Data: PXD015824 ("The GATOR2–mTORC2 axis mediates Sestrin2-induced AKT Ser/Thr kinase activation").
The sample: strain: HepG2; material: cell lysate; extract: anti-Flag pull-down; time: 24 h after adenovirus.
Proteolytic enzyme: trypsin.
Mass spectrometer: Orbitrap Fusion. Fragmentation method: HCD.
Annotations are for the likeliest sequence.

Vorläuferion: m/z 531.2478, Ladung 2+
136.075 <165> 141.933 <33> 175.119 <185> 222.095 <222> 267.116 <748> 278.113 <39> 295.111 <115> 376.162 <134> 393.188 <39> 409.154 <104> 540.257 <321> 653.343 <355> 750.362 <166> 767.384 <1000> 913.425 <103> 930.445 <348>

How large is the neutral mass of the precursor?
The calculation (m/z − 1.00728) × 2 returns 1060.481 Da.

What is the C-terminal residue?
R (arginine).

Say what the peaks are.
136.08 = Y immonium, 175.12 = y1, 267.12 = a2, 278.11 = int YN, 295.11 = b2, 376.16 = y2-17, 393.19 = y2, 409.15 = b3, 540.26 = y3, 653.34 = y4, 750.36 = y5-17, 767.38 = y5, 913.43 = y6-17, 930.45 = y6

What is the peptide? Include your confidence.
MYNLFW[+31.9898]R [90%]

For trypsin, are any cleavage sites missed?
None.

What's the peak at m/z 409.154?
You are looking at b3 at m/z 409.154, which corresponds to the first 3 residues (MYN), charge 1+.

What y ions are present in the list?
y1, y2, y3, y4, y5 and y6.

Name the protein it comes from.
Sestrin-2 (SESN2, P58004), residues 439 to 445.